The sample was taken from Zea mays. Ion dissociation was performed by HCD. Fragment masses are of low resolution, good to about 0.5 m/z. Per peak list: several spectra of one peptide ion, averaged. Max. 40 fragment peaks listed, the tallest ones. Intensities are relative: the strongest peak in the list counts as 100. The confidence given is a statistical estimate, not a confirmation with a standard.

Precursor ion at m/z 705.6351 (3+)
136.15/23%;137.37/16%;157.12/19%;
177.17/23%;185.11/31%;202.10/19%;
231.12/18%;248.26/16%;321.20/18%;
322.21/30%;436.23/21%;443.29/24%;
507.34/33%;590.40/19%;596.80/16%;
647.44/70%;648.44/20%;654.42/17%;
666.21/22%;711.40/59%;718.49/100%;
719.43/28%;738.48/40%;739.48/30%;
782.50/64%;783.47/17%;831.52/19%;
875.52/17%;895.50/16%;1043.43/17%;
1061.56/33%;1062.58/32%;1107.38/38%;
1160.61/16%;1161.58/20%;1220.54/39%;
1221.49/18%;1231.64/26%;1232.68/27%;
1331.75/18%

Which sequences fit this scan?
DDDTNFHM(+15.99)DLIAGFANM(+15.99)R
Reliability: near certain, 99%

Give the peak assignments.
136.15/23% none;137.37/16% none;157.12/19% y_1-H2O;
177.17/23% none;185.11/31% none;202.10/19% none;
231.12/18% b_2;248.26/16% none;321.20/18% none;
322.21/30% y_2;436.23/21% y_3;443.29/24% none;
507.34/33% y_4;590.40/19% none;596.80/16% none;
647.44/70% none;648.44/20% none;654.42/17% y_5;
666.21/22% none;711.40/59% y_6;718.49/100% none;
719.43/28% none;738.48/40% none;739.48/30% none;
782.50/64% y_7;783.47/17% y_7 isotope;831.52/19% b_15-H2O++;
875.52/17% none;895.50/16% y_8;1043.43/17% none;
1061.56/33% none;1062.58/32% none;1107.38/38% b_9;
1160.61/16% none;1161.58/20% none;1220.54/39% b_10;
1221.49/18% b_10 isotope;1231.64/26% none;1232.68/27% none;
1331.75/18% none